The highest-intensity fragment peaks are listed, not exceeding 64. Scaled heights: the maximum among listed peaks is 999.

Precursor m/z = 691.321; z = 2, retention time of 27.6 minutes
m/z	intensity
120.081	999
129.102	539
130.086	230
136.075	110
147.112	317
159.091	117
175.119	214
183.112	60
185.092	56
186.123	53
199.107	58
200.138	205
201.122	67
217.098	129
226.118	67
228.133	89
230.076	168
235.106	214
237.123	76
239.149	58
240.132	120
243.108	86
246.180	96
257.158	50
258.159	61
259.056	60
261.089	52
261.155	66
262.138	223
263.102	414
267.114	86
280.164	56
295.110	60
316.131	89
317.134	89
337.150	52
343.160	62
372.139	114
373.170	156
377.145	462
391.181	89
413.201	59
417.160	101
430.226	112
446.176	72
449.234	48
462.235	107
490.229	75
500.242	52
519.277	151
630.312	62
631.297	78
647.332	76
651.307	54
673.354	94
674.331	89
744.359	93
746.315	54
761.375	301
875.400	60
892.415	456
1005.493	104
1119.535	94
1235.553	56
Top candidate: FDNLMNQKEDK, 0.99
Modified residues: none; Molecular formula: C58H92N16O21S; Bonds covered: 9 of 10; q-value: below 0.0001; Protein: Structural maintenance of chromosomes protein 5 (Smc5, Q8CG46); Position in protein: 445-455; Organism: Mus musculus; Observed mass: 1380.627 Da; Order not shown by the fragments: F1-D2
Fragment ions:
* 120.081 = imm. F
* 129.102 = y1-H2O
* 130.086 = y1-NH3
* 147.112 = y1
* 200.138 = NL-CO internal
* 228.133 = NL internal
* 230.076 = DN internal
* 235.106 = a2
* 243.108 = NQ internal
* 257.158 = QK internal
* 262.138 = y2
* 263.102 = b2
* 343.160 = DNL internal
* 373.170 = y3-H2O
* 377.145 = b3
* 391.181 = y3
* 462.235 = a4
* 490.229 = b4
* 500.242 = NQKE internal
* 519.277 = y4
* 630.312 = y5-NH3
* 647.332 = y5
* 744.359 = y6-NH3
* 761.375 = y6
* 875.400 = y7-NH3
* 892.415 = y7
* 1005.493 = y8
* 1119.535 = y9

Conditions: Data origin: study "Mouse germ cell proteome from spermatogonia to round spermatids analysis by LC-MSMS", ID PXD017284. Sample from Mus musculus. enzyme=trypsin. Fragmentation was carried out by HCD, with Q Exactive HF as the instrument.